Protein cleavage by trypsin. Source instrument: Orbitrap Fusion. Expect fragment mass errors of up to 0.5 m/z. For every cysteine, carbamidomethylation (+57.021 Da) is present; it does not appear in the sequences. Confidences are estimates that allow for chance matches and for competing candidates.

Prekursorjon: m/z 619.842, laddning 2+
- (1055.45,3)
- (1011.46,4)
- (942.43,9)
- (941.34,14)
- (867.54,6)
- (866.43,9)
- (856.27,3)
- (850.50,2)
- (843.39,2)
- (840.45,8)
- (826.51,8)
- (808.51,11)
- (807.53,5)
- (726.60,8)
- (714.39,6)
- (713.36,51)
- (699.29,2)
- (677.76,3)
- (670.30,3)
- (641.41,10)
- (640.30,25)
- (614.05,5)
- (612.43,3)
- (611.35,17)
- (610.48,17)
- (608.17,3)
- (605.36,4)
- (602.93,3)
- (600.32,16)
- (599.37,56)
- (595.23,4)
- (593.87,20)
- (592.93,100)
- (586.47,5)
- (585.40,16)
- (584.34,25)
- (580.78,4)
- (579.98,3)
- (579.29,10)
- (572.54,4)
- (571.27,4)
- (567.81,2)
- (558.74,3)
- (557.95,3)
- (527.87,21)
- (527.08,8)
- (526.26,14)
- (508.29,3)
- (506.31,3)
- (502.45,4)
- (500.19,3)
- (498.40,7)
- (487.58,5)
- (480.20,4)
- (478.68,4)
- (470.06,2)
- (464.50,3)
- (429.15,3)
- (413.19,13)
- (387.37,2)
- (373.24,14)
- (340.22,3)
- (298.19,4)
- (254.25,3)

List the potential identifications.
ALIDINPEPTR, 0.99

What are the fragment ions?
- 373.24: y3 +PTR
- 599.37: y5 +PE
- 713.36: y6 +N
- 826.51: y7 +I
- 941.34: y8 +D
- 527.87: y9^2+ +I
- 584.34: y10^2+ +L
- 298.19: b3 +ALI
- 413.19: b4 +D
- 526.26: b5 +I
- 640.30: b6 +N
- 866.43: b8 +PE
- 508.29: b5-H2O
- 600.32: y5 M+1
- 641.41: b6 M+1
- 714.39: y6 M+1
- 867.54: b8 M+1
- 942.43: y8 M+1